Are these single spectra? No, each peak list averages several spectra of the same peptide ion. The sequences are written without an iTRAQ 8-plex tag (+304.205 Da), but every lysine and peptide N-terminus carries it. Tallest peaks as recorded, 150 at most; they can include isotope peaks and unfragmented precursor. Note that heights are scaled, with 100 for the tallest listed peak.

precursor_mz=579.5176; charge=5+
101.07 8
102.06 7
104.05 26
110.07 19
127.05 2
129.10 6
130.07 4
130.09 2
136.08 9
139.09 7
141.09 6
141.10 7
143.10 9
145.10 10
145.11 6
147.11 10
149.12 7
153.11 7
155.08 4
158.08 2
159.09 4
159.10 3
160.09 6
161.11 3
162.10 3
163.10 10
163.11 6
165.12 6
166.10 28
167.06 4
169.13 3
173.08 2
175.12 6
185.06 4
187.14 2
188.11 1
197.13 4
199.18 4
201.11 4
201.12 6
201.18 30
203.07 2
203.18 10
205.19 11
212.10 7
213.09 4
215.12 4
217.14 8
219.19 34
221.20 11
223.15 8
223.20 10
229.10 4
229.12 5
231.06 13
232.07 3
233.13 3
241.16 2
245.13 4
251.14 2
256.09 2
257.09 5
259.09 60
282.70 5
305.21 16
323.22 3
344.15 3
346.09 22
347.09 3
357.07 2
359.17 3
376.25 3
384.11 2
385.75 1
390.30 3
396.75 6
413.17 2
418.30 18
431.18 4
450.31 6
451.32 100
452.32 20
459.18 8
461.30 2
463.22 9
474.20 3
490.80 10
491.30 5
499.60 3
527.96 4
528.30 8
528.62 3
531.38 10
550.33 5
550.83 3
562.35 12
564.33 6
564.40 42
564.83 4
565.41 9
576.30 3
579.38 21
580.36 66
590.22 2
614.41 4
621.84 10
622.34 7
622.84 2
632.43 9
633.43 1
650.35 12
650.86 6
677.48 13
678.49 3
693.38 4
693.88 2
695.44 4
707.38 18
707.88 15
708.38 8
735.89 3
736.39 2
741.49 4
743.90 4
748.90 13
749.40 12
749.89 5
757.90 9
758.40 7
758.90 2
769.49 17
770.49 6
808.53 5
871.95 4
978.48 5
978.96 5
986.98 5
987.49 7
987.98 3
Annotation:
451.32,y1 +K
564.40,y2 +I
282.70,y2++
677.48,y3 +L
808.53,y4 +M
418.30,b1 +I
531.38,b2 +I
632.43,b3 +T
769.49,b4 +H
490.80,b6++ +PN
564.33,b7++ +F
621.84,b8++ +N(deam)
650.35,b9++ +G
707.38,b10++ +N
757.90,b11++ +T
871.95,b13++ +LD
986.98,b15++ +N(deam)D
614.41,b3-H2O
376.25,b4-H2O++
748.90,b11-H2O++
978.48,b15-NH3++
390.30,a1
741.49,a4
344.15,int. LDN(deam)
346.09,int. DN(deam)D
359.17,int. PNF
459.18,int. LDN(deam)D
474.20,int. PNFN(deam)
104.05,Imm-M
110.07,Imm-H
305.21,cleaved tag
347.09,int. DN(deam)D M+1
452.32,y1 M+1
491.30,b6++ M+1
564.83,b7++ M+1
565.41,y2 M+1
622.34,b8++ M+1
622.84,b8++ M+2
633.43,b3 M+1
650.86,b9++ M+1
678.49,y3 M+1
707.88,b10++ M+1
708.38,b10++ M+2
749.40,b11-H2O++ M+1
749.89,b11-H2O++ M+2
758.40,b11++ M+1
758.90,b11++ M+2
770.49,b4 M+1
978.96,b15-NH3++ M+1
987.49,b15++ M+1
987.98,b15++ M+2
Assignment: IITHPNFN(deam)GNTLDN(deam)DIMLIK
Match probability: 95%
Alternative assignments: none
PTMs: deamidation on N8 and deamidation on N14 | Calculated mass: 2892.5517 Da | Explained intensity: 46% | Bonds covered: 16 of 19

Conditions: The specimen is from Escherichia coli. For these spectra the fragmentation method was HCD.